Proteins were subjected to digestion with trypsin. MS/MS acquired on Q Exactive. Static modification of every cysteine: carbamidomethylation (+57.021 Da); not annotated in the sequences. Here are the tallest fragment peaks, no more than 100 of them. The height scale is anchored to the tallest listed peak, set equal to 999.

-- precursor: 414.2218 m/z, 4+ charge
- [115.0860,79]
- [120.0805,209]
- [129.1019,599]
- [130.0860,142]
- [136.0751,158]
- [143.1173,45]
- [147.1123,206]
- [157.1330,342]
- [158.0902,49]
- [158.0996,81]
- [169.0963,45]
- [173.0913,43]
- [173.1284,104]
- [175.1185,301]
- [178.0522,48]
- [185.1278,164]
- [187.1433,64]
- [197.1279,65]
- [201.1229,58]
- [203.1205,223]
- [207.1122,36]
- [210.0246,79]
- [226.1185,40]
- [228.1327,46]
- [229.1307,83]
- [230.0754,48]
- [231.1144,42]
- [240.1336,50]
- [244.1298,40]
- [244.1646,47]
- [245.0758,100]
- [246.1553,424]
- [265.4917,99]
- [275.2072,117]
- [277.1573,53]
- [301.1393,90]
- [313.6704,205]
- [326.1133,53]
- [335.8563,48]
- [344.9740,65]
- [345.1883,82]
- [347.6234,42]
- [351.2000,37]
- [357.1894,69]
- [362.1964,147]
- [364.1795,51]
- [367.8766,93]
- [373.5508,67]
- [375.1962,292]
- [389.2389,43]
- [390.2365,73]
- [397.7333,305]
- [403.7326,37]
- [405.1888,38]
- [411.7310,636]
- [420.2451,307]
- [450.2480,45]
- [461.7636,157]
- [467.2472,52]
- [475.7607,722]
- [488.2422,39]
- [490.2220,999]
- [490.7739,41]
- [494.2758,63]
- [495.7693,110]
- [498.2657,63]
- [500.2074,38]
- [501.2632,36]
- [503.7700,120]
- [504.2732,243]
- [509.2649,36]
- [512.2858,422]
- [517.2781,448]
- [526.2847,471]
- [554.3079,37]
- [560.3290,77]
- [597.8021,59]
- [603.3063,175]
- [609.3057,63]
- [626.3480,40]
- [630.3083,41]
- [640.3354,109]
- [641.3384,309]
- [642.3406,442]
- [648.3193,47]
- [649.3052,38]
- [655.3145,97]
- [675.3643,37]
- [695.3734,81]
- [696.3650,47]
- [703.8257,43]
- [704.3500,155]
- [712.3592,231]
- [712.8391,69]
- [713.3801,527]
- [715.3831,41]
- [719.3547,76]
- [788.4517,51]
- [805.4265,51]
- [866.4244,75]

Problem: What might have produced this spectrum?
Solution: SRRPEPVQTLDEAR (prob. 0.99)

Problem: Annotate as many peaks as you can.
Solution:
y1 +R: 175.1185
y2 +A: 246.1553
y3 +E: 375.1962
y4 +D: 490.2220
y5 +L: 603.3063
y6 +T: 704.3500
b5^2: 313.6704
b6^2 +P: 362.1964
b7^2 +V: 411.7310
b8^2 +Q: 475.7607
b9^2 +T: 526.2847
b11^2 +LD: 640.3354
y1-NH3: 158.0902
y2-NH3: 229.1307
y3-H2O: 357.1894
b5-NH3: 609.3057
b7-NH3: 805.4265
b8-NH3^2: 467.2472
b9-H2O^2: 517.2781

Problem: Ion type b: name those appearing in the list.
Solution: b5, b6, b7, b8, b9 and b11.

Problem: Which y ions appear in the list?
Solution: y1, y2, y3, y4, y5 and y6.

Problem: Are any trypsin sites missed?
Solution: missed=1; after R2.